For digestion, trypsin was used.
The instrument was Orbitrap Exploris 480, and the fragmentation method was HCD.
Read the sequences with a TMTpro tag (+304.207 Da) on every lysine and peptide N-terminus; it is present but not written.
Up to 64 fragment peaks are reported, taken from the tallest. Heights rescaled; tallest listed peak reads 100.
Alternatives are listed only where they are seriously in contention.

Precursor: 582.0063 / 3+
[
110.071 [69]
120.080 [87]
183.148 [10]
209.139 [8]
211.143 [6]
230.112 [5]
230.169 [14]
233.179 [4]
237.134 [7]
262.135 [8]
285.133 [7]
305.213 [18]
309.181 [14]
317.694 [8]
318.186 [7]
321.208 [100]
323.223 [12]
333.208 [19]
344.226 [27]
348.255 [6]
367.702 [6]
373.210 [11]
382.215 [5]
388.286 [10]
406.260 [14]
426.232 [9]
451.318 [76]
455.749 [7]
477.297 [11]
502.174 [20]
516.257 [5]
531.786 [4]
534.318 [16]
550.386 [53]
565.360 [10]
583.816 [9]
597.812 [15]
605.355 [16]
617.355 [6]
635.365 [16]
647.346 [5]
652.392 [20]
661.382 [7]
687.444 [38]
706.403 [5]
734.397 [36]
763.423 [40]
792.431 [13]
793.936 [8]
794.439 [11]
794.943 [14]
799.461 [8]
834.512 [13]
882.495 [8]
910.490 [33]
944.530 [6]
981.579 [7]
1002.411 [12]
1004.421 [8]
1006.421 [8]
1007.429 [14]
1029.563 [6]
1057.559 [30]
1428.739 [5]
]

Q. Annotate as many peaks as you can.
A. 110.07 (imm. H) | 120.08 (imm. F) | 209.14 (int(HV-CO)) | 230.11 (int(QT)) | 237.13 (int(HV)) | 285.13 (int(FH)) | 305.21 (whole tag) | 344.23 (y_3++) | 406.26 (b_1) | 451.32 (y_1) | 534.32 (b_2) | 550.39 (y_2) | 597.81 (b_7++) | 617.36 (b_3-H2O) | 635.37 (b_3) | 647.35 (b_8++) | 687.44 (y_3) | 763.42 (b_4) | 834.51 (y_4) | 882.50 (a_5) | 910.49 (b_5) | 981.58 (y_5) | 1029.56 (a_6) | 1057.56 (b_6)

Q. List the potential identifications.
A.
#1 TQTQFFHVK, very strong

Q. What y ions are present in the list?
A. y1, y2, y3, y4 and y5.

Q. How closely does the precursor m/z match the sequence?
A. Referenced to the computed m/z of 582.0061, the error is +0.3 ppm.

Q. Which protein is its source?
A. Pyrin and HIN domain-containing protein 1 (PYHIN1, Q6K0P9), residues 245 to 253; the same sequence is also encoded elsewhere (other genes: 1).